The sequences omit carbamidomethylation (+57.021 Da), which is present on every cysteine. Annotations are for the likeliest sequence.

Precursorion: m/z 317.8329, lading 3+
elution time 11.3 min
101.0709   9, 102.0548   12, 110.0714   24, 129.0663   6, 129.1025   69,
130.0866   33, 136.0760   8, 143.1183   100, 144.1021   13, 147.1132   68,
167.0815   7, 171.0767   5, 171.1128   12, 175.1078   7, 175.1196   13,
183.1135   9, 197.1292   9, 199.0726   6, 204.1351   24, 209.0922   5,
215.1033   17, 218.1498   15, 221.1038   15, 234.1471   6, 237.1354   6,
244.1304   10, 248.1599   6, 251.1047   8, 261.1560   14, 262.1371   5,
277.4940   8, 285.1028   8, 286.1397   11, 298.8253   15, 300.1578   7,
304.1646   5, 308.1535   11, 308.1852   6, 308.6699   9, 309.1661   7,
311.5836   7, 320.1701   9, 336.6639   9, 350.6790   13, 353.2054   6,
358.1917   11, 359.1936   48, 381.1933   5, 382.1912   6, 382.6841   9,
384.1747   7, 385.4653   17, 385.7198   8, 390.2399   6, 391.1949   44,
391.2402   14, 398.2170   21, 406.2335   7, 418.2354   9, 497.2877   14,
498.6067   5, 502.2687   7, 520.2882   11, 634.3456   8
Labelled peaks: 143.1183 -> a2; 129.1025 -> y1-18; 147.1132 -> y1; 359.1936 -> y6-64^2; 391.1949 -> y6^2; 130.0866 -> y1-17; 110.0714 -> H immonium; 398.2170 -> y3; 298.8253 -> y7^3; 261.1560 -> y2; 497.2877 -> y4; 171.1128 -> b2; 244.1304 -> y2-17; 382.6841 -> y6-17^2; 634.3456 -> y5; 384.1747 -> internal M(ox)HV; 309.1661 -> y5-17^2; 381.1933 -> y3-17
Suggested sequence: GLM(ox)HVHNK (confident, 99%)
Mods: oxidation on M3 | Error: +1.3 ppm | From protein: Glucosamine-6-phosphate deaminase 2 (GNPDA2, Q8TDQ7)

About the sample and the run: The analysed material came from Homo sapiens. Digested with trypsin. Note that fragmentation was by HCD.